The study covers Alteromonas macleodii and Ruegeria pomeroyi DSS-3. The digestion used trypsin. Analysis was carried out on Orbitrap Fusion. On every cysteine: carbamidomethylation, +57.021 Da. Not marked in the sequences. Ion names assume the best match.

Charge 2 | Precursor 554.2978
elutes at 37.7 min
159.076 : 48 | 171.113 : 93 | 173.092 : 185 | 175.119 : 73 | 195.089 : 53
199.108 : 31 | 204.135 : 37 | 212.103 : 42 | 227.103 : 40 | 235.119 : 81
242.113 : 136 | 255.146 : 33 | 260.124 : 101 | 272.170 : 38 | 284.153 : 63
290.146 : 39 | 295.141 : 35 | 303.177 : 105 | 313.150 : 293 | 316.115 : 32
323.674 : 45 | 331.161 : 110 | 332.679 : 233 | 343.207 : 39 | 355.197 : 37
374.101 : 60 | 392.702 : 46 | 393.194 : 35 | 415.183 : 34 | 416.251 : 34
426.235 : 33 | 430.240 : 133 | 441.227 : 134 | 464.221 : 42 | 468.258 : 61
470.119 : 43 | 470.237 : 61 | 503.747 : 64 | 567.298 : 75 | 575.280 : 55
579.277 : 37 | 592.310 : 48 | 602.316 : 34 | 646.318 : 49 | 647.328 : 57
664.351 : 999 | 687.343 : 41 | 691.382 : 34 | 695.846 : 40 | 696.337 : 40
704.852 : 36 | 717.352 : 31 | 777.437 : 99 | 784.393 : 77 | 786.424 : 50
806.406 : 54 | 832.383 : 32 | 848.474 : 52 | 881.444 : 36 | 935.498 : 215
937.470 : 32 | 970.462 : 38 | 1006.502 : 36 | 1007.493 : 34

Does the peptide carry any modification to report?
No modifications to list.

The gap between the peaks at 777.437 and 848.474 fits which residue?
gap=71.037; residue=alanine (A); residue mass=71.037

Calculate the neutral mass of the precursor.
The value is 1106.581 Da, the product of (m/z − 1.00728) and 2.

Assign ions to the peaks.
{"internal-AS": 159.08, "b(2)": 173.09, "y(1)": 175.12, "internal-PH": 235.12, "b(3)-18": 242.11, "y(2)-17": 255.15, "b(3)": 260.12, "y(2)": 272.17, "y(5)^2": 284.15, "b(4)-18": 313.15, "y(6)-18^2": 323.67, "b(4)": 331.16, "y(6)^2": 332.68, "y(3)": 343.21, "b(5)-18": 426.24, "y(4)": 430.24, "y(9)^2": 468.26, "y(5)": 567.30, "y(6)-17": 647.33, "y(6)": 664.35, "y(7)": 777.44, "y(8)": 848.47, "y(9)": 935.50}

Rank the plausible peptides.
1) TASALPHSAPR, probability 0.99
Looks chimeric with: VAEDVKEMGK/2 at m/z 553.28, with b(2) 171.11, y(2) 204.14, b(4) 415.18, y(5) 592.31, y(6) 691.38, y(7) 806.41